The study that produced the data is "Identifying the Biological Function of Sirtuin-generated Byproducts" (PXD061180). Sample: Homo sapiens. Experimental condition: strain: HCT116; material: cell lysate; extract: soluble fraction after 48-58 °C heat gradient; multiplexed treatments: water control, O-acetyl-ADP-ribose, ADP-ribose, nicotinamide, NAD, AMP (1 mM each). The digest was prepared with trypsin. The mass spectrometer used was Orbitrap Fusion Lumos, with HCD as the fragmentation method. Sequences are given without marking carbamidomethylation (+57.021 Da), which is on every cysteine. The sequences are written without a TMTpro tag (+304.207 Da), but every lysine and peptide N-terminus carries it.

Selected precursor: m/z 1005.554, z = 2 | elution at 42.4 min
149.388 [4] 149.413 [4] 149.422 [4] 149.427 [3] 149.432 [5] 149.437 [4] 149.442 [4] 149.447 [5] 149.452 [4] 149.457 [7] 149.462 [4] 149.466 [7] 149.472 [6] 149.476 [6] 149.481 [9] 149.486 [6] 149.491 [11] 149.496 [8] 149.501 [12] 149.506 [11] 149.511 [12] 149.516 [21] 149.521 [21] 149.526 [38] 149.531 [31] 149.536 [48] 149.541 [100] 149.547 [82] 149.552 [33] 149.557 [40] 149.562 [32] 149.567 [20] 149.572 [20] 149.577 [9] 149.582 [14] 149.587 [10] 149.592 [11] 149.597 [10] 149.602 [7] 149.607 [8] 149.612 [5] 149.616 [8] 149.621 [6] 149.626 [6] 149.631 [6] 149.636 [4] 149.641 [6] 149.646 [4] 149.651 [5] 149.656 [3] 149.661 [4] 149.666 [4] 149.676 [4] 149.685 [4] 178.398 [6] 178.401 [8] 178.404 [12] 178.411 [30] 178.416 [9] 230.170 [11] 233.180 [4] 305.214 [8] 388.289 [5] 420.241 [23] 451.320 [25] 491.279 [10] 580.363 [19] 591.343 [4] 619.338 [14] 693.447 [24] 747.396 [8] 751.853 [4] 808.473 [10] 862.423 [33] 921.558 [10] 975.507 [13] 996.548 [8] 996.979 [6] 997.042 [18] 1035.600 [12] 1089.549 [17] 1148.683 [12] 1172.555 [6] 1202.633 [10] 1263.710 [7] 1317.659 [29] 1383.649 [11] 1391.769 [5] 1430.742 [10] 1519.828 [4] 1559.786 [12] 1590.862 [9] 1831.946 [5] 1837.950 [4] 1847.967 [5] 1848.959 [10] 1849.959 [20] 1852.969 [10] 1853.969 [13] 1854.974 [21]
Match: DAQQDLNLDIEK, 0.99
Mods: only the fixed ones | Molecular formula: C74[13C]14H146N18[15N]4O30 | Explained intensity: 27% | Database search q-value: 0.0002 | Species: Homo sapiens | Neutral mass: 2009.093 Da
Ion assignments:
ion	m/z
b5	862.42
b9	1317.66
y1	451.32
y3	693.45
b1	420.24
y2	580.36
p-NH3++	997.04
b7	1089.55
b3	619.34
b6	975.51
y7	1148.68
b11	1559.79
y6	1035.60
y4	808.47
b2	491.28
y5	921.56
b10	1430.74
b8	1202.63
y11	1590.86
p-H2O++	996.55
whole tag	305.21
b4	747.40
y8	1263.71
y9	1391.77
a3	591.34
y10	1519.83